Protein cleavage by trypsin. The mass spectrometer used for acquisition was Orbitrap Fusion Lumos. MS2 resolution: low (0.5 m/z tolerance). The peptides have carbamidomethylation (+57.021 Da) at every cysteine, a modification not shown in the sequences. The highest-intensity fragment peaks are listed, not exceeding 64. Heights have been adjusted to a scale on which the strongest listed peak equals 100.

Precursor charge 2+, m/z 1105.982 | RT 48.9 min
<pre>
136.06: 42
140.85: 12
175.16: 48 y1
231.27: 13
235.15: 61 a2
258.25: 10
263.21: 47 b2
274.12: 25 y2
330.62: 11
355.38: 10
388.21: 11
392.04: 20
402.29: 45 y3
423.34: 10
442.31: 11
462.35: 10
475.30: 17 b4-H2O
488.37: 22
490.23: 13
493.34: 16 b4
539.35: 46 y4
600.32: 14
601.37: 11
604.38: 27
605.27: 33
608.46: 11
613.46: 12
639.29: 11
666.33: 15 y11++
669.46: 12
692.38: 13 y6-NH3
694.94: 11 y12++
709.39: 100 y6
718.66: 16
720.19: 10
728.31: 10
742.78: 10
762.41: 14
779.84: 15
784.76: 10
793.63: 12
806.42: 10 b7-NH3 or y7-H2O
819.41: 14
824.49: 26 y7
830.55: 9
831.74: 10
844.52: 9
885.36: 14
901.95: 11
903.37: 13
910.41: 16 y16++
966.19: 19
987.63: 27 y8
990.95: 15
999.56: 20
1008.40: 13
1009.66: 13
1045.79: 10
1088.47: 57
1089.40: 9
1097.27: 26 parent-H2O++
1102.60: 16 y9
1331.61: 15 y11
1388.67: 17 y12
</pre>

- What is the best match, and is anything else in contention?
  YVETDNTGNDDYDGLHQVR, probability 95%

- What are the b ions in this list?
  b2 and b4.